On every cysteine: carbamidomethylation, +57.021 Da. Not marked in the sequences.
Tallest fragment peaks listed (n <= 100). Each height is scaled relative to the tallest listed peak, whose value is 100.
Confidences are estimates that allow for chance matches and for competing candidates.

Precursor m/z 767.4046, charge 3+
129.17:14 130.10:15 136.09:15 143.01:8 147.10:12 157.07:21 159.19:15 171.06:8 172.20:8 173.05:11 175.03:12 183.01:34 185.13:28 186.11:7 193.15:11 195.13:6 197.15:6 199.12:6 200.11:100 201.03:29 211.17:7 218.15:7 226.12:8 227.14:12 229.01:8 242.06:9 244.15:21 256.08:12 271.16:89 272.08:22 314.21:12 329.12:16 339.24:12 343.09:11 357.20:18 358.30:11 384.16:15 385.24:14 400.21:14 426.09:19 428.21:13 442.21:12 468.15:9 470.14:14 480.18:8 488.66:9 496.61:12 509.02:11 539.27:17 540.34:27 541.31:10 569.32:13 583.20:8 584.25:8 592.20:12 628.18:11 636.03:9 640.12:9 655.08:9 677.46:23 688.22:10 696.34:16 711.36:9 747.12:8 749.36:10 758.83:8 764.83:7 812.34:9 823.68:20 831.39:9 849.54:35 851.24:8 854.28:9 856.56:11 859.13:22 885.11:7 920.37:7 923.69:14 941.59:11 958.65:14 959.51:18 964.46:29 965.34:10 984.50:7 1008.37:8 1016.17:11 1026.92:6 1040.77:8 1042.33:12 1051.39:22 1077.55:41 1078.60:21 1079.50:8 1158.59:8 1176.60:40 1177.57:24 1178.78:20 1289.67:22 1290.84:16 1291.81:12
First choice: AQALAEAGADLLVIDTAHGHQAK, probability 99%
Elemental formula: C99H162N30O33 | Theoretical neutral mass: 2299.1921 Da | Mass error: -0.0 ppm | Matched intensity: 46% | Bond coverage: 15 of 22 | Source protein: GMP reductase (guaB1, A0QYE8) | Location: 231-253 | Species: Mycolicibacterium smegmatis | Measured neutral mass: 2299.192 Da | Residues the ladder does not order: A1-Q2, G8-L11, T16-A17, G19-Q21
Fragment ions: b2 at 200.11; b3 at 271.16; y10 at 1077.55; y11 at 1176.60; y8 at 849.54; b2-NH3 at 183.01; y9 at 964.46; y5 at 540.34; y11+i at 1177.57; y6 or y20³⁺ at 677.46; y17²⁺ at 859.13; y21²⁺ at 1051.39; y12 at 1289.67; y10+i at 1078.60; y16²⁺ at 823.68; y10²⁺ at 539.27; y12+i at 1290.84; b4 at 384.16; y1-NH3 at 130.10; y18²⁺ at 923.69; y1 at 147.10; b21²⁺ or y21-H2O²⁺ at 1042.33; y6²⁺ at 339.24; y9+i at 965.34; y5+i at 541.31; y8-H2O at 831.39; y11-H2O at 1158.59; y2 at 218.15

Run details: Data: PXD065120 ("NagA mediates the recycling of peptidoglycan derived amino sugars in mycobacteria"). The sample under study is from Mycolicibacterium smegmatis. Recorded for this sample: material: whole cells; medium: Middlebrook 7H9; time: mid-exponential phase (OD600 0.8); genotype: nagA deletion mutant. Proteins were proteolysed with trypsin. The instrument used was Orbitrap Fusion. Fragments were measured at unit resolution, so match them within 0.5 m/z.